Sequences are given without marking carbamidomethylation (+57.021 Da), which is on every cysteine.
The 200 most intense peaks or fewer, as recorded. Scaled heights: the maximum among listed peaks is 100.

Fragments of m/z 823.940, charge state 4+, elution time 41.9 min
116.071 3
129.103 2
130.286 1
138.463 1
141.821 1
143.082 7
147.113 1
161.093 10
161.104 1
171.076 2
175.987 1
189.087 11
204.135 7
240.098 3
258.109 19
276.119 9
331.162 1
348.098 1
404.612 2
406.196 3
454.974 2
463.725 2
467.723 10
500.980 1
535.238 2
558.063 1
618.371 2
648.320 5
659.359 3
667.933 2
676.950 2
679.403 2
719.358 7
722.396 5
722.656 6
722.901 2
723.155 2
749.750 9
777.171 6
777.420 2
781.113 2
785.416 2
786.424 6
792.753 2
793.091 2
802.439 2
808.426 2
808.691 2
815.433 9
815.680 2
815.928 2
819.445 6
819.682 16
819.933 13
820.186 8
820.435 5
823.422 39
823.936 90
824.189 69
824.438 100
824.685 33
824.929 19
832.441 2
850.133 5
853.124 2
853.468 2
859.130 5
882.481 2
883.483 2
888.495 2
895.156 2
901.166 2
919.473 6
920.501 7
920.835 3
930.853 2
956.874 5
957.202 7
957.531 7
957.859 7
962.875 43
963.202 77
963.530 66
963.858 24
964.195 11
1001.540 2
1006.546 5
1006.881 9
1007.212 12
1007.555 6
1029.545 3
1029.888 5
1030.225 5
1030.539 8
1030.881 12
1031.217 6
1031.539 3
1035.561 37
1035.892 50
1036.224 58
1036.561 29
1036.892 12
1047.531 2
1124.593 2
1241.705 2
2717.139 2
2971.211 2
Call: STSMPQLGERSGVIRVKQYKQSLAIESDGK
Match probability: 90%
Runners-up: nothing close
Elemental formula: C140H238N42O47S | Cleavages seen: 12 of 29 | Organism: Homo sapiens | Neutral mass: 3291.731 Da
Fragment annotation: 129.103 -> y1-H2O, 147.113 -> y1, 161.093 -> a2, 171.076 -> b2-H2O, 189.087 -> b2, 204.135 -> y2, 258.109 -> b3-H2O, 276.119 -> b3, 406.196 -> y4, 535.238 -> y5, 648.320 -> y6, 719.358 -> y7, 819.682 -> precursor-NH3++++, 819.933 -> precursor-NH3++++ 13C, 820.186 -> precursor-NH3++++ 13C2, 820.435 -> precursor-NH3++++ 13C3, 823.936 -> precursor++++, 824.189 -> precursor++++ 13C, 824.438 -> precursor++++ 13C2, 824.685 -> precursor++++ 13C3, 832.441 -> y8, 850.133 -> y23+++, 882.481 -> b24+++, 919.473 -> y9, 1006.546 -> y27+++, 1006.881 -> y27+++ 13C, 1007.212 -> y27+++ 13C2, 1007.555 -> y27+++ 13C3, 1030.539 -> b28+++, 1030.881 -> b28+++ 13C, 1031.217 -> b28+++ 13C2, 1035.561 -> y28+++, 1035.892 -> y28+++ 13C, 1036.224 -> y28+++ 13C2, 1036.561 -> y28+++ 13C3, 1047.531 -> y10

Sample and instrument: The sample comes from Homo sapiens. Cleavage enzyme: trypsin. Fragmentation method: HCD.